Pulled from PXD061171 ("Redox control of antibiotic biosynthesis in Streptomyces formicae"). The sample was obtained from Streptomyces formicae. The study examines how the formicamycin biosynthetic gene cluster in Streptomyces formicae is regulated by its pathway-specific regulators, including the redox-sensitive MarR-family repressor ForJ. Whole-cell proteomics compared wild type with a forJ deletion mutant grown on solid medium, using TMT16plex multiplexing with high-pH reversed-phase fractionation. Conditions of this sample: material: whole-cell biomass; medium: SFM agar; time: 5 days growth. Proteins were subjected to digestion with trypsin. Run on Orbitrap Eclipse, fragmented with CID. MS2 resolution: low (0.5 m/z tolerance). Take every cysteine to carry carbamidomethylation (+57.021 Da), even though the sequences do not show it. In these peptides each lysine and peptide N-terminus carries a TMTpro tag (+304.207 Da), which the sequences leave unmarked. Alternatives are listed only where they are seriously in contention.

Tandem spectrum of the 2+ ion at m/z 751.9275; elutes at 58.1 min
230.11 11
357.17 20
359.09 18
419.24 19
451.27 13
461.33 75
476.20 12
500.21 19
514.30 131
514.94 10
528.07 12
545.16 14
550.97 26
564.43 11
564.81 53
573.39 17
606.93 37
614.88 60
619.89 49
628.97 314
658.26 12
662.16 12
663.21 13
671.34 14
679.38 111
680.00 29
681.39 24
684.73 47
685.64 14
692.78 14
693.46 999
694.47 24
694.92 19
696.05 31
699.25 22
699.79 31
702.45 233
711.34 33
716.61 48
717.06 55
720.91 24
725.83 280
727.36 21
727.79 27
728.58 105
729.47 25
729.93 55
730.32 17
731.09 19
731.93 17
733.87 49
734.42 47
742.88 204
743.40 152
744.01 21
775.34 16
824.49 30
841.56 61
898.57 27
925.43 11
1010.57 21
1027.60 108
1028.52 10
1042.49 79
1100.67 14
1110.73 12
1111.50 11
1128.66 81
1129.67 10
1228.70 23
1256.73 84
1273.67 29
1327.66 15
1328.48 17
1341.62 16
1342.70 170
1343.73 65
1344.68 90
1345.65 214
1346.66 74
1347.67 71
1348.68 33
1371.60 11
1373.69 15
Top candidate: RPAVLGETQEV
Estimated confidence: high, 99%
Could also be: none found
Modifications: only the fixed ones; Molecular formula: C59[13C]7H112N16[15N]2O21; Share of listed intensity explained: 47%; Backbone bonds with an ion: 8 of 10; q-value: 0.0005; Protein's organism: Streptomyces formicae; Precursor neutral mass: 1501.840 Da
What each peak is:
* 476.20 = y4
* 1042.49 = y10
* 461.33 = b1
* 728.58 = b4
* 841.56 = b5
* 898.57 = b6
* 1027.60 = b7
* 514.30 = b7++
* 1128.66 = b8
* 1256.73 = b9
* 628.97 = b9++
* 693.46 = b10++
* 357.17 = y3-H2O
* 711.34 = b4-NH3
* 824.49 = b5-NH3
* 1010.57 = b7-NH3
* 1228.70 = a9
* 742.88 = p-H2O++
* 729.47 = b4 isotope
* 1028.52 = b7 isotope
* 1129.67 = b8 isotope